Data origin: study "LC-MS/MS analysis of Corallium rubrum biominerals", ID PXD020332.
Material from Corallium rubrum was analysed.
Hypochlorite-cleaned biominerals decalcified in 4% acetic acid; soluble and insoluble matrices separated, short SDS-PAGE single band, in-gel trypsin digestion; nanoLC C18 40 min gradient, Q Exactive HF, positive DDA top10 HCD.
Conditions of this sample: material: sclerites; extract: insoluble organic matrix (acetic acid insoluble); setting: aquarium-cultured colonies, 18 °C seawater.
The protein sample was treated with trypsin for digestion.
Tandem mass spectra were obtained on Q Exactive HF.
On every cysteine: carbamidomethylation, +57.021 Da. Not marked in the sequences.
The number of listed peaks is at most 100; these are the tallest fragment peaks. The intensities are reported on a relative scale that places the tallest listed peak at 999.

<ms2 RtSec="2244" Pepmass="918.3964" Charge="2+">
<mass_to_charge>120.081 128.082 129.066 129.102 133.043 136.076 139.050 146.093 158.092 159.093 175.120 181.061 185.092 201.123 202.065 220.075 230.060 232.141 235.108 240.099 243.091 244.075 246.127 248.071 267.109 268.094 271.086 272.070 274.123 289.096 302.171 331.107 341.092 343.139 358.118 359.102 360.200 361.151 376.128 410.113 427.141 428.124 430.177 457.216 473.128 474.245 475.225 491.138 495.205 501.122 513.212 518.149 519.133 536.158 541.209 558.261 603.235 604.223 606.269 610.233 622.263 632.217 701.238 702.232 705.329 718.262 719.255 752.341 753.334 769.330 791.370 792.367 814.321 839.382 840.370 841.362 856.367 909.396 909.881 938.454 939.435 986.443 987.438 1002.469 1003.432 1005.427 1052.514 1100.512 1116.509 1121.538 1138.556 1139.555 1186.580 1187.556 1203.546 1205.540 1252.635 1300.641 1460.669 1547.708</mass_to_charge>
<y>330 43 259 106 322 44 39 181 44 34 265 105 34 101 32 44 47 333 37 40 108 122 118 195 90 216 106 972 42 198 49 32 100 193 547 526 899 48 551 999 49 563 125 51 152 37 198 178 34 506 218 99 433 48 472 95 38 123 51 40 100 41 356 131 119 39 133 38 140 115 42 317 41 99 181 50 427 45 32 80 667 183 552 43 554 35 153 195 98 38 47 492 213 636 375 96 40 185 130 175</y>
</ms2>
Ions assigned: 120.08 [imm(F)] | 133.04 [imm(C(cam))] | 158.09 [y1-NH3] | 175.12 [y1] | 201.12 [int IS] | 220.08 [int CS-CO] | 230.06 [int CS-H2O] | 232.14 [y2] | 235.11 [int FS] | 246.13 [int CI-CO] | 248.07 [int CS] | 271.09 [b2-H2O] | 272.07 [b2-NH3] | 274.12 [int CI] | 289.10 [b2] | 358.12 [b3-H2O] | 359.10 [b3-NH3] | 360.20 [y3] | 376.13 [b3] | 457.22 [y4-H2O] | 475.23 [y4] | 518.15 [b4-H2O] | 519.13 [b4-NH3] | 536.16 [b4] | 606.27 [y5] | 632.22 [b5-NH3] | 718.26 [b6-H2O] | 719.26 [b6-NH3] | 753.33 [y6] | 840.37 [y7] | 909.40 [precursor-H2O²⁺] | 909.88 [precursor-NH3²⁺] | 987.44 [y8] | 1100.51 [y9] | 1187.56 [y10] | 1300.64 [y11] | 1460.67 [y12] | 1547.71 [y13]
Shortlist: {"QCSCISIFSFMN[Deamidated]QGR": 0.95}
Elemental formula: C76H118N22O25S3 | Precursor error: -1.0 ppm | Explained intensity: 46% | Source protein: Scleritin (I1VRM5) | Position in protein: 90-104 | Observed mass: 1834.778 Da | Residues whose order the peaks leave open: Q1-C2